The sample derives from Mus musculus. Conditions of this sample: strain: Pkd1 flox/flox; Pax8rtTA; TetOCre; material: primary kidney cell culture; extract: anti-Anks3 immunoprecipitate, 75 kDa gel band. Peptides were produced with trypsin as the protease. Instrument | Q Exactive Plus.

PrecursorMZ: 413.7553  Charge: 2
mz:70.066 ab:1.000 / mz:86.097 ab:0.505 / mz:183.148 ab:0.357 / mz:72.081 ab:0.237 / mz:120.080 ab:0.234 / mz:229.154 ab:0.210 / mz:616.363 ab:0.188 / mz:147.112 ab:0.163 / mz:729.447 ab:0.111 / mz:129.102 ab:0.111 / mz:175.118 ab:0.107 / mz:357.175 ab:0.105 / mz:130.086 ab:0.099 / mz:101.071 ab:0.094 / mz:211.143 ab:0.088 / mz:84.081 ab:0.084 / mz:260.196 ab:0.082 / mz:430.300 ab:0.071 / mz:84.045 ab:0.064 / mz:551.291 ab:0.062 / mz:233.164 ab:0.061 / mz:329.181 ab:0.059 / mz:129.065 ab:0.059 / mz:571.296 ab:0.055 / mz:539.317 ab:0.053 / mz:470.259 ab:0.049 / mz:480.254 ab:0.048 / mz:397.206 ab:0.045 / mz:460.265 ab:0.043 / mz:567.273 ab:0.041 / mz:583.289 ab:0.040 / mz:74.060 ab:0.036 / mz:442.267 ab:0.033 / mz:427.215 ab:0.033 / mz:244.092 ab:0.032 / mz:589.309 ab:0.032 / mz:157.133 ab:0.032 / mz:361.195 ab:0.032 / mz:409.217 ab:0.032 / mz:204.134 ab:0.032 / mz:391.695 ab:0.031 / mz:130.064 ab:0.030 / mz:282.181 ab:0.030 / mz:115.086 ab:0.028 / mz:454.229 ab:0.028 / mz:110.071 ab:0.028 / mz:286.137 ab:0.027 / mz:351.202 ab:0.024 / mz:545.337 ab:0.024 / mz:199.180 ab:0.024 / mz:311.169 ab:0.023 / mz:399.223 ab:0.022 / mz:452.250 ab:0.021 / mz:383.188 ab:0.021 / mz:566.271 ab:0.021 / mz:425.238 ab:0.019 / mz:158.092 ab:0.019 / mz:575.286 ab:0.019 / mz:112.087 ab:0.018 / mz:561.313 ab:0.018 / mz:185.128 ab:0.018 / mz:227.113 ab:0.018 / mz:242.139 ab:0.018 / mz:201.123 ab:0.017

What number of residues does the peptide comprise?
Peptide length = 8 residues.

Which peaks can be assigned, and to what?
147.112: y1
260.196: y2
430.300: y4
616.363: y6
729.447: y7
211.143: b2
282.181: b3
397.206: b4
454.229: b5
129.102: y1-H2O
130.086: y1-NH3
183.148: a2
157.133: LA-CO internal
185.128: LA internal
244.092: ADG internal
286.137: DGL internal
357.175: LADG internal
399.223: DGLI internal
70.066: imm P
84.081: imm K-NH3
86.097: imm L/I

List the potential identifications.
PLADGLIK
Certainty: secure

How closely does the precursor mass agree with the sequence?
The deviation from the calculated m/z of 413.7553 is +0.1 ppm.